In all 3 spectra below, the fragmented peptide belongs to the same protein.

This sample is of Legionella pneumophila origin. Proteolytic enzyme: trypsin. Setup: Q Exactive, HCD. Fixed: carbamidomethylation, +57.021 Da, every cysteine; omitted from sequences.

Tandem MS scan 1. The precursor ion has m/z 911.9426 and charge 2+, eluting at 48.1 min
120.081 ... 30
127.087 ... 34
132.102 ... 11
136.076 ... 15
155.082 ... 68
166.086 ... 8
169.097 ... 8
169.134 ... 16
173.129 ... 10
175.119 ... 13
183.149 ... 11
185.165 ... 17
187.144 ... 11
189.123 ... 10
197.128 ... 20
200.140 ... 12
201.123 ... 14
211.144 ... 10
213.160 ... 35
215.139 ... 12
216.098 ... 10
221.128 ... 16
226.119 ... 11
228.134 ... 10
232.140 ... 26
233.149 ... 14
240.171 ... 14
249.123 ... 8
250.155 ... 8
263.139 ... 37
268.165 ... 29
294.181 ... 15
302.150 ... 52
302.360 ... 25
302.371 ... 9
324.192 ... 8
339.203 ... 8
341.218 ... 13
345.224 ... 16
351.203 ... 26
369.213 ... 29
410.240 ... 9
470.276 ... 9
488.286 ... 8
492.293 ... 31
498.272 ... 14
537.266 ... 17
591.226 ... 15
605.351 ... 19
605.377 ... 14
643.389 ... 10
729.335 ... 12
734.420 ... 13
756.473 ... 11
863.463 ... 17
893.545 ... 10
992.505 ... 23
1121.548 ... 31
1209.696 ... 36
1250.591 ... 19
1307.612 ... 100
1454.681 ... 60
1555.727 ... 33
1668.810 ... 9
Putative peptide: GPLTFGEEEEEIFLGR
Reliability: 0.90
Ion assignments:
120.081 ... 30 (immonium F)
127.087 ... 34 (a2)
132.102 ... 11 (?)
136.076 ... 15 (?)
155.082 ... 68 (b2)
166.086 ... 8 (?)
169.097 ... 8 (?)
169.134 ... 16 (?)
173.129 ... 10 (?)
175.119 ... 13 (y1)
183.149 ... 11 (int PL-CO)
185.165 ... 17 (?)
187.144 ... 11 (int LT-CO)
189.123 ... 10 (?)
197.128 ... 20 (int LT-H2O)
200.140 ... 12 (?)
201.123 ... 14 (?)
211.144 ... 10 (int PL)
213.160 ... 35 (?)
215.139 ... 12 (int LT)
216.098 ... 10 (?)
221.128 ... 16 (int TF-CO)
226.119 ... 11 (?)
228.134 ... 10 (?)
232.140 ... 26 (y2)
233.149 ... 14 (?)
240.171 ... 14 (a3)
249.123 ... 8 (int TF)
250.155 ... 8 (b3-H2O)
263.139 ... 37 (?)
268.165 ... 29 (b3)
294.181 ... 15 (?)
302.150 ... 52 (?)
302.360 ... 25 (?)
302.371 ... 9 (?)
324.192 ... 8 (?)
339.203 ... 8 (?)
341.218 ... 13 (a4)
345.224 ... 16 (y3)
351.203 ... 26 (b4-H2O)
369.213 ... 29 (b4)
410.240 ... 9 (?)
470.276 ... 9 (?)
488.286 ... 8 (?)
492.293 ... 31 (y4)
498.272 ... 14 (b5-H2O)
537.266 ... 17 (?)
591.226 ... 15 (?)
605.351 ... 19 (?)
605.377 ... 14 (y5)
643.389 ... 10 (?)
729.335 ... 12 (?)
734.420 ... 13 (y6)
756.473 ... 11 (?)
863.463 ... 17 (y7)
893.545 ... 10 (?)
992.505 ... 23 (y8)
1121.548 ... 31 (y9)
1209.696 ... 36 (?)
1250.591 ... 19 (y10)
1307.612 ... 100 (y11)
1454.681 ... 60 (y12)
1555.727 ... 33 (y13)
1668.810 ... 9 (y14)

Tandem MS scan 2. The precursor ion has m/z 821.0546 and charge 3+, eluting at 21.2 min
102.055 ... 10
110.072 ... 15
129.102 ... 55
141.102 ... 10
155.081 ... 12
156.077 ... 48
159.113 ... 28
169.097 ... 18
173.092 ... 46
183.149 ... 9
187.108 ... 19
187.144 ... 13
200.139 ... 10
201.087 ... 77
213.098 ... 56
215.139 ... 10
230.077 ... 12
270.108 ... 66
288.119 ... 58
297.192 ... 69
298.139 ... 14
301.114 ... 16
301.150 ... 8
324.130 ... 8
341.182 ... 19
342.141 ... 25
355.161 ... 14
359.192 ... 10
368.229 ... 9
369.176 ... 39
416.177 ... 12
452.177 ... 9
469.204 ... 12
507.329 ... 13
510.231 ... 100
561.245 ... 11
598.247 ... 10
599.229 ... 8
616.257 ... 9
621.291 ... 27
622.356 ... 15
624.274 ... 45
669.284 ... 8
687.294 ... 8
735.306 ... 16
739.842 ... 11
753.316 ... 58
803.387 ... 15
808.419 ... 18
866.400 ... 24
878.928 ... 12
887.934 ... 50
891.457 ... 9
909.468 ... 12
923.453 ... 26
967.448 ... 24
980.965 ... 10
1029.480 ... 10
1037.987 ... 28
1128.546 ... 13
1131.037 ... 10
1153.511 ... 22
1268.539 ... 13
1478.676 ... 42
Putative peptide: AESVNDAPAKPIN[+0.9840]GETIENPAEGH
Reliability: 0.99
Ion assignments:
102.055 ... 10 (immonium E)
110.072 ... 15 (immonium H)
129.102 ... 55 (?)
141.102 ... 10 (int AP-CO)
155.081 ... 12 (?)
156.077 ... 48 (y1)
159.113 ... 28 (int SV-CO)
169.097 ... 18 (int AP)
173.092 ... 46 (a2)
183.149 ... 9 (?)
187.108 ... 19 (int SV)
187.144 ... 13 (int TI-CO)
200.139 ... 10 (int AK)
201.087 ... 77 (b2)
213.098 ... 56 (y2)
215.139 ... 10 (int TI)
230.077 ... 12 (int ND)
270.108 ... 66 (b3-H2O)
288.119 ... 58 (b3)
297.192 ... 69 (int PAK)
298.139 ... 14 (int PAE)
301.114 ... 16 (int NDA)
301.150 ... 8 (int SVN)
324.130 ... 8 (y3-H2O)
341.182 ... 19 (?)
342.141 ... 25 (y3)
355.161 ... 14 (int DAPA)
359.192 ... 10 (?)
368.229 ... 9 (int APAK)
369.176 ... 39 (b4-H2O)
416.177 ... 12 (int SVND)
452.177 ... 9 (?)
469.204 ... 12 (?)
507.329 ... 13 (int PAKPI)
510.231 ... 100 (y5)
561.245 ... 11 (?)
598.247 ... 10 (b6-H2O)
599.229 ... 8 (b6-NH3)
616.257 ... 9 (b6)
621.291 ... 27 (?)
622.356 ... 15 (int PAKPIN[+0.9840])
624.274 ... 45 (y6)
669.284 ... 8 (b7-H2O)
687.294 ... 8 (b7)
735.306 ... 16 (y7-H2O)
739.842 ... 11 (y14++)
753.316 ... 58 (y7)
803.387 ... 15 (?)
808.419 ... 18 (?)
866.400 ... 24 (y8)
878.928 ... 12 (y17-H2O++)
887.934 ... 50 (y17++)
891.457 ... 9 (?)
909.468 ... 12 (?)
923.453 ... 26 (y18++)
967.448 ... 24 (y9)
980.965 ... 10 (y19++)
1029.480 ... 10 (y20-NH3++)
1037.987 ... 28 (y20++)
1128.546 ... 13 (?)
1131.037 ... 10 (y22++)
1153.511 ... 22 (y11)
1268.539 ... 13 (y12)
1478.676 ... 42 (y14)

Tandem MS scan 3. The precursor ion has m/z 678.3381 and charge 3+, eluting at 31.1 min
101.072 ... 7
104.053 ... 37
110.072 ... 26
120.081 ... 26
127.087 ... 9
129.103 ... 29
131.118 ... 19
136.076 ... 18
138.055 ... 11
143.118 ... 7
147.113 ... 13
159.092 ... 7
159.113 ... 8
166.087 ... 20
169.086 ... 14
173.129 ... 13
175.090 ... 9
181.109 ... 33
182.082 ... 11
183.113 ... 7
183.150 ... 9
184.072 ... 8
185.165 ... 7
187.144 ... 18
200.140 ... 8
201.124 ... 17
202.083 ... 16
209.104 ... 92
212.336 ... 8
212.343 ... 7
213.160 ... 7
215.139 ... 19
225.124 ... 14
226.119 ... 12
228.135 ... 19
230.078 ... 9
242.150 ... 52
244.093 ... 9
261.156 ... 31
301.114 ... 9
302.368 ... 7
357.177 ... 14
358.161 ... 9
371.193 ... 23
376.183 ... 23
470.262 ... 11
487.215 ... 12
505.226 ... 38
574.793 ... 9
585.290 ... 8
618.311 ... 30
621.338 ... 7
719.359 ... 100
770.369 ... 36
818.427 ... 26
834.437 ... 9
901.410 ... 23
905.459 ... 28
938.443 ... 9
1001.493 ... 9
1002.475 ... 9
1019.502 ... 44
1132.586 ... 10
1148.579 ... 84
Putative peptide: LQEVDQGMINSVTIEDNK
Reliability: 0.99
Ion assignments:
101.072 ... 7 (immonium Q)
104.053 ... 37 (immonium M)
110.072 ... 26 (?)
120.081 ... 26 (?)
127.087 ... 9 (?)
129.103 ... 29 (y1-H2O)
131.118 ... 19 (?)
136.076 ... 18 (?)
138.055 ... 11 (?)
143.118 ... 7 (?)
147.113 ... 13 (y1)
159.092 ... 7 (?)
159.113 ... 8 (?)
166.087 ... 20 (?)
169.086 ... 14 (?)
173.129 ... 13 (int VT-CO)
175.090 ... 9 (?)
181.109 ... 33 (?)
182.082 ... 11 (?)
183.113 ... 7 (int VT-H2O)
183.150 ... 9 (?)
184.072 ... 8 (int NS-H2O)
185.165 ... 7 (?)
187.144 ... 18 (int TI-CO)
200.140 ... 8 (int IN-CO)
201.124 ... 17 (int VT)
202.083 ... 16 (int NS)
209.104 ... 92 (?)
212.336 ... 8 (?)
212.343 ... 7 (?)
213.160 ... 7 (?)
215.139 ... 19 (int TI)
225.124 ... 14 (b2-NH3)
226.119 ... 12 (?)
228.135 ... 19 (int IN)
230.078 ... 9 (int DN)
242.150 ... 52 (b2)
244.093 ... 9 (int DQ)
261.156 ... 31 (y2)
301.114 ... 9 (int DQG)
302.368 ... 7 (?)
357.177 ... 14 (int QEV)
358.161 ... 9 (int IED)
371.193 ... 23 (b3)
376.183 ... 23 (y3)
470.262 ... 11 (b4)
487.215 ... 12 (y4-H2O)
505.226 ... 38 (y4)
574.793 ... 9 (?)
585.290 ... 8 (b5)
618.311 ... 30 (y5)
621.338 ... 7 (?)
719.359 ... 100 (y6)
770.369 ... 36 (b7)
818.427 ... 26 (y7)
834.437 ... 9 (?)
901.410 ... 23 (b8)
905.459 ... 28 (y8)
938.443 ... 9 (?)
1001.493 ... 9 (y9-H2O)
1002.475 ... 9 (y9-NH3)
1019.502 ... 44 (y9)
1132.586 ... 10 (y10)
1148.579 ... 84 (?)

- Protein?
  ATP-dependent zinc metalloprotease FtsH (ftsH, A0AAN5T7W4).

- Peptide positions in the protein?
  LQEVDQGMINSVTIEDNK (41-58), GPLTFGEEEEEIFLGR (517-532), AESVNDAPAKPINGETIENPAEGH (616-639).

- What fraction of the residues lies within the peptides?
  58/639 residues (9%).